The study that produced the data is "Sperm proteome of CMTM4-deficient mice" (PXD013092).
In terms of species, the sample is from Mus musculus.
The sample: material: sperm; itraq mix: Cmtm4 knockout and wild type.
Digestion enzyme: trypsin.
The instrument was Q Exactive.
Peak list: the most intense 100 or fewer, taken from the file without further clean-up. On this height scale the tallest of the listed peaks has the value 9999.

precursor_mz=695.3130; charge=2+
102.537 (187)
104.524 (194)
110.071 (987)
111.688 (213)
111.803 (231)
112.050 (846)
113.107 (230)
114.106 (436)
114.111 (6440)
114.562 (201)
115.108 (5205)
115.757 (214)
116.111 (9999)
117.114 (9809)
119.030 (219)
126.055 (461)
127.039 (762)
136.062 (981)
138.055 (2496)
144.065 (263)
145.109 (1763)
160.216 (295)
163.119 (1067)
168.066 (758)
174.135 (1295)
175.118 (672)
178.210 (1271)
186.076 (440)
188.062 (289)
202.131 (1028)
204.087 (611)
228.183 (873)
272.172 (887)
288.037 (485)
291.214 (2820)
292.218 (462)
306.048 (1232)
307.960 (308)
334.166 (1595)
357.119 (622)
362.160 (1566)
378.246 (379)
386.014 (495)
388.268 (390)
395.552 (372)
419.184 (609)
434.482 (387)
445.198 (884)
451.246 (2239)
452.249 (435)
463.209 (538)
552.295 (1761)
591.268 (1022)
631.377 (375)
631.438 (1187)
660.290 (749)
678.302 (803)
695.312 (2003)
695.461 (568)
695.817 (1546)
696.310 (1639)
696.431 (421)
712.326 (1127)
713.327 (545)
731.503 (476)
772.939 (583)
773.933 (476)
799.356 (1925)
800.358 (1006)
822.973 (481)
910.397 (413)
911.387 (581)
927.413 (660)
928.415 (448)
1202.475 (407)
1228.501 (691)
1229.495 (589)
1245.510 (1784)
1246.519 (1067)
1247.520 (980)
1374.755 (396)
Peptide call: [iTRAQ4plex]-GC[Carbamidomethyl]TQSC[Carbamidomethyl]TC[Carbamidomethyl]K[iTRAQ4plex] (99%)
PTMs: an iTRAQ 4-plex tag on the N-terminus, carbamidomethylation on C2, carbamidomethylation on C6, carbamidomethylation on C8 and an iTRAQ 4-plex tag on K9
Mass error: +1.7 ppm
Share of listed intensity explained: 64%
Measured neutral mass: 1388.611 Da
Order taken from the database: none
Interpreted peaks: 114.106: tag reporter; 114.111: tag reporter; 115.108: tag reporter; 116.111: tag reporter; 117.114: tag reporter; 145.109: intact tag; 174.135: a1; 202.131: b1; 291.214: y1; 292.218: y1 isotope; 334.166: a2; 362.160: b2; 445.198: b3-H2O; 451.246: y2; 452.249: y2 isotope; 463.209: b3; 552.295: y3; 591.268: b4; 660.290: b5-H2O; 678.302: b5; 695.312: p++; 695.817: p++ isotope; 712.326: y4; 713.327: y4 isotope; 799.356: y5; 800.358: y5 isotope; 910.397: y6-NH3; 927.413: y6; 928.415: y6 isotope